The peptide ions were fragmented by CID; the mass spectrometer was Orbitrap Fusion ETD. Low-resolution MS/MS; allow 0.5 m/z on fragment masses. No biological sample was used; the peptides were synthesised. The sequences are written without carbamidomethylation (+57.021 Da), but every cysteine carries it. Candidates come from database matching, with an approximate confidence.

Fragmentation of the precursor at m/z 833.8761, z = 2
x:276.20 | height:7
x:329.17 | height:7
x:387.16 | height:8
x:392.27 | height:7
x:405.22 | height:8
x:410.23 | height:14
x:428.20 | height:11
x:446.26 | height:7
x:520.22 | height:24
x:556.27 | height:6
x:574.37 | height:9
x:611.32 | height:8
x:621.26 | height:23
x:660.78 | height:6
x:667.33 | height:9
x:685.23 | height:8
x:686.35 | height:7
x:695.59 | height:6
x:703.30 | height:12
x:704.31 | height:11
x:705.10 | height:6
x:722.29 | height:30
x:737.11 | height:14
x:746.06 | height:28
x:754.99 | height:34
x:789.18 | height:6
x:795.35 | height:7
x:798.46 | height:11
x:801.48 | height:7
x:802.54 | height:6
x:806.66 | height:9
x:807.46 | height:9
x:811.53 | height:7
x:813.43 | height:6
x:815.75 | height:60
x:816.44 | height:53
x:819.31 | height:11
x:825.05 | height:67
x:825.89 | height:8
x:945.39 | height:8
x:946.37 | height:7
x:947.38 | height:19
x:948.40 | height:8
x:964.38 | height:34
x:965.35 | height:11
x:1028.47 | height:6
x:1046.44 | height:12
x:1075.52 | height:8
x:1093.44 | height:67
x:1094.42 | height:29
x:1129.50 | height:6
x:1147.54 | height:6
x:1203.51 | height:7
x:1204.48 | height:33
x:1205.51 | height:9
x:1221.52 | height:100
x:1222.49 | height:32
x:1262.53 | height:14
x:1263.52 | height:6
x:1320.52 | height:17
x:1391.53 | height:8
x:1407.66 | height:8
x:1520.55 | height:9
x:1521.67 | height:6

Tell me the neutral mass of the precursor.
Mass (neutral) 1665.738 Da, computed as (m/z − 1.00728) × 2.

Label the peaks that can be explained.
y2	276.20
b4-H2O	329.17
y3-H2O	387.16
y3	405.22
b5-H2O	428.20
b5	446.26
y4	520.22
b6-H2O	556.27
b6	574.37
y10 2+	611.32
y5	621.26
y11 2+	660.78
b7-H2O	685.23
b7	703.30
y6	722.29
y13-H2O 2+	746.06
y13 2+	754.99
y14 2+	798.46
b8-H2O	813.43
y7-NH3	819.31
precursor-H2O 2+	825.05
b9	945.39
y8-NH3	947.38
y8-NH3 M+1	948.40
y8	964.38
y8 M+1	965.35
b10-H2O	1028.47
b10	1046.44
y9-H2O	1075.52
y9	1093.44
y9 M+1	1094.42
b11-H2O	1129.50
b11	1147.54
y10-H2O	1203.51
y10-NH3	1204.48
y10-NH3 M+1	1205.51
y10	1221.52
y10 M+1	1222.49
b12	1262.53
b12 M+1	1263.52
y11	1320.52
b13	1391.53
y12	1407.66
b14	1520.55
b14 M+1	1521.67

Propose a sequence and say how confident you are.
ASTSVQEQNTTDEEK
Certainty: 99%

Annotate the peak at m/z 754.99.
The ion at m/z 754.99 is y13 2+, corresponding to the last 13 residues (TSVQEQNTTDEEK), charge 2+.